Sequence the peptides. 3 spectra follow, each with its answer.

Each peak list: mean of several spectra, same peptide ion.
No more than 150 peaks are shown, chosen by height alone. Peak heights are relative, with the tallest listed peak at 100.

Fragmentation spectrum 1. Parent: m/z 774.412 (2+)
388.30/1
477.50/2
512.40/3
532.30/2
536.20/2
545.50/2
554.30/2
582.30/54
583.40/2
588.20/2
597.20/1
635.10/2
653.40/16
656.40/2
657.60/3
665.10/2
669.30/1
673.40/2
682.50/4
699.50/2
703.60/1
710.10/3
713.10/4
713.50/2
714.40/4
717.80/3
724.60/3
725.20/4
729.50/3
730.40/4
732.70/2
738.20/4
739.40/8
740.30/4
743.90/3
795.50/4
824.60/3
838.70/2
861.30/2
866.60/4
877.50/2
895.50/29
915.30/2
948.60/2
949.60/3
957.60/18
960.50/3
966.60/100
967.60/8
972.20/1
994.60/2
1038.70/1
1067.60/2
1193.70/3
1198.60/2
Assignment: GAIIQAQAAAAPPNPAS (prob. 0.90)
Taxon: Schizosaccharomyces pombe | Order not shown by the fragments: G1-I4, Q5-A6, N14-S17
Ion assignments:
388.30	y4
554.30	b6
582.30	y6
583.40	y6 isotope
653.40	y7
682.50	b7
724.60	y8
795.50	y9
824.60	b9
866.60	y10
877.50	b10-H2O
895.50	b10
949.60	b11-NH3
966.60	b11
967.60	b11 isotope
994.60	y11
1193.70	y13

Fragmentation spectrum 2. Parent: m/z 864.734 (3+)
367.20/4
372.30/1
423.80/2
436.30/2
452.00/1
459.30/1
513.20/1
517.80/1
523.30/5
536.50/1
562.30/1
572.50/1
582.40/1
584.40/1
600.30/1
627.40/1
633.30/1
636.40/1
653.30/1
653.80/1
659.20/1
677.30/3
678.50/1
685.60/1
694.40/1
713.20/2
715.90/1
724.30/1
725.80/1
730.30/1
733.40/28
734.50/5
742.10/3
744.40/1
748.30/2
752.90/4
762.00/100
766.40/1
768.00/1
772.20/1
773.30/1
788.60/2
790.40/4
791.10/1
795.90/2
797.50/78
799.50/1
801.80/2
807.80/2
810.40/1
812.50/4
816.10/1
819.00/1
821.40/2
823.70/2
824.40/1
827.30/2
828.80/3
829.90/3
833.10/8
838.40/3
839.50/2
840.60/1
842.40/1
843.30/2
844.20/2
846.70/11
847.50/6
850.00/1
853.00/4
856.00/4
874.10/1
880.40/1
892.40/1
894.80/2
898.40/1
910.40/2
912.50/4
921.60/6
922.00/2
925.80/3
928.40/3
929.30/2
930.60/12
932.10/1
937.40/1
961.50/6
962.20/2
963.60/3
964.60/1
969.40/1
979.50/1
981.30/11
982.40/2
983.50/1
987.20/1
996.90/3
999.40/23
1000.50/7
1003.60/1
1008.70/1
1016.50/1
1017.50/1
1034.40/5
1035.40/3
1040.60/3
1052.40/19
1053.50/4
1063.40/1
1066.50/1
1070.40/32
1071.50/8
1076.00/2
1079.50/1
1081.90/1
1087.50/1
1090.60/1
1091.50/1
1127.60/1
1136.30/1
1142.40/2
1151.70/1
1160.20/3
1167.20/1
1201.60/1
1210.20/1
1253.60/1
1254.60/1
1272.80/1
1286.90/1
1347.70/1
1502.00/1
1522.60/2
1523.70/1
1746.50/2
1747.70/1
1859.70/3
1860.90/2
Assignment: ATTPAASAADAAAPGDYEDLPLSNM[Oxidation]R (prob. 0.99)
Taxon: Schizosaccharomyces pombe | Order not shown by the fragments: A1-T3, P4-A6, D10-A11, P14-D19, P21-L22, N24-R26
Ion assignments:
367.20	y6^2+
436.30	y3
523.30	y4
733.40	y6
734.50	y6 isotope
752.90	y13-H2O^2+
762.00	y13^2+
788.60	y14-H2O^2+
797.50	y14^2+
833.10	y15^2+
846.70	y7
921.60	b20-H2O^2+
925.80	y17^2+
928.40	b11
930.60	b20^2+
981.30	b12-H2O
982.40	b12-H2O isotope
996.90	y19^2+
999.40	b12
1000.50	b12 isotope
1040.60	y20^2+
1052.40	b13-H2O
1053.50	b13-H2O isotope
1070.40	b13
1071.50	b13 isotope
1160.20	y23^2+
1522.60	y13
1523.70	y13 isotope
1859.70	b20

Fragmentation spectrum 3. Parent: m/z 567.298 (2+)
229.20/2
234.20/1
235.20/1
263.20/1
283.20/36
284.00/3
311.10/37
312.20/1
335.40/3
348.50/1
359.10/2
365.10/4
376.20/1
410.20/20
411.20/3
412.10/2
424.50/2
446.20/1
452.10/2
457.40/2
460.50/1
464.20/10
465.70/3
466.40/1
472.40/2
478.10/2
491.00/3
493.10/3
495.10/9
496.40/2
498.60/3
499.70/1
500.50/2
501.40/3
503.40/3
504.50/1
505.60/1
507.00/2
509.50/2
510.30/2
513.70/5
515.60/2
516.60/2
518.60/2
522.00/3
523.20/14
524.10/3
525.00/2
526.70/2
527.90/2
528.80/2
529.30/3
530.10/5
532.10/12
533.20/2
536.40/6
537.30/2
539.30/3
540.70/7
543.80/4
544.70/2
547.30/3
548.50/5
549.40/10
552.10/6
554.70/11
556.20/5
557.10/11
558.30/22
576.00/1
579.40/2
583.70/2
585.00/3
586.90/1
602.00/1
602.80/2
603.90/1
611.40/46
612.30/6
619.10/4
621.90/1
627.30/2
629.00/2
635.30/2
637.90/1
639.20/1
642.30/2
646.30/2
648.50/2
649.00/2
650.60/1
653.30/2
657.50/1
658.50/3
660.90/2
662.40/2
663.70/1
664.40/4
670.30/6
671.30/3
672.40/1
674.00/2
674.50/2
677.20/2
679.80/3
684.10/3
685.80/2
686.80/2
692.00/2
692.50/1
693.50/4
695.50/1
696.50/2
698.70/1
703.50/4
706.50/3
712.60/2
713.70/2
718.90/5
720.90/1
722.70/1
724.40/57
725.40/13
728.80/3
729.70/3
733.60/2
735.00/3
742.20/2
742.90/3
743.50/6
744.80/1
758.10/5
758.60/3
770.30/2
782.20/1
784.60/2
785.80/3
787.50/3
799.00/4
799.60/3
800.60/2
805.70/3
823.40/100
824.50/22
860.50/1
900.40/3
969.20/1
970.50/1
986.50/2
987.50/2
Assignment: FYVLFETSK (prob. 0.99)
Taxon: Schizosaccharomyces pombe | Order not shown by the fragments: E6-T7, S8-K9
Ion assignments:
283.20	a2
311.10	b2
410.20	b3
411.20	b3 isotope
464.20	y4
523.20	b4
524.10	b4 isotope
558.30	precursor-H2O^2+
611.40	y5
612.30	y5 isotope
670.30	b5
671.30	b5 isotope
724.40	y6
725.40	y6 isotope
823.40	y7
824.50	y7 isotope
900.40	b7
986.50	y8

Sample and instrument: This sample is of Schizosaccharomyces pombe origin. Fragmentation = CID. The fragment scans are low resolution (about ±0.5 m/z).